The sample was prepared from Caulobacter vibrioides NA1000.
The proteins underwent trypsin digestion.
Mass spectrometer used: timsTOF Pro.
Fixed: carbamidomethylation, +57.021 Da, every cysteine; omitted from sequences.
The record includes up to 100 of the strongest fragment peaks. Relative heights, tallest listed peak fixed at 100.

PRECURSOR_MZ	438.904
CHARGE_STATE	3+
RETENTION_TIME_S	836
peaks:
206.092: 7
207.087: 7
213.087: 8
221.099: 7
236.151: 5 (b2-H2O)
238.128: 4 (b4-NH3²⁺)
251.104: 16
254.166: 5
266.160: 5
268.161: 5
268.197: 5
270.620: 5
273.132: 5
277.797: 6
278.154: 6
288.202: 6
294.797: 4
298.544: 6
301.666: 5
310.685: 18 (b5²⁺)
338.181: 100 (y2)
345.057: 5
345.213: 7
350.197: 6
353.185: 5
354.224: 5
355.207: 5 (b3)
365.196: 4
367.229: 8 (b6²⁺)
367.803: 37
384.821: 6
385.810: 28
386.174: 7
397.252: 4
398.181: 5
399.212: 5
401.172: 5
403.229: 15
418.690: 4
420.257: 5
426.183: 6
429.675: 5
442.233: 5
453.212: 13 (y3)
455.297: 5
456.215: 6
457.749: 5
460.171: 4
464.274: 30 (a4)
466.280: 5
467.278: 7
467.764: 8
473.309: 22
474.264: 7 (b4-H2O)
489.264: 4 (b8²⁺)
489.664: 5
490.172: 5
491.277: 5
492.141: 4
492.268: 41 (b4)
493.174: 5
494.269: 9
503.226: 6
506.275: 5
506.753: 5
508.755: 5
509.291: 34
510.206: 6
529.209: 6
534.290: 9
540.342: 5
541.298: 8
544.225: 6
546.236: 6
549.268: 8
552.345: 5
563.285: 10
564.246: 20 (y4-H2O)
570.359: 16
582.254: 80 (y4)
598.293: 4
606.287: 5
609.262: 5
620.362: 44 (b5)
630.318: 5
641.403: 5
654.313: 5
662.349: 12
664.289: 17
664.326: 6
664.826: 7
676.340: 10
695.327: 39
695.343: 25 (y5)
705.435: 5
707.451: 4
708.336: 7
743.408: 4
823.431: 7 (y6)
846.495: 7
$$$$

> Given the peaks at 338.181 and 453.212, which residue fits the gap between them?
The residue mass of aspartate (D) is 115.027, which matches the gap of 115.031.

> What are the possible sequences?
- PRTHKIEDYR, high, 99%

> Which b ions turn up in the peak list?
b3, b4, b5, b6 and b8.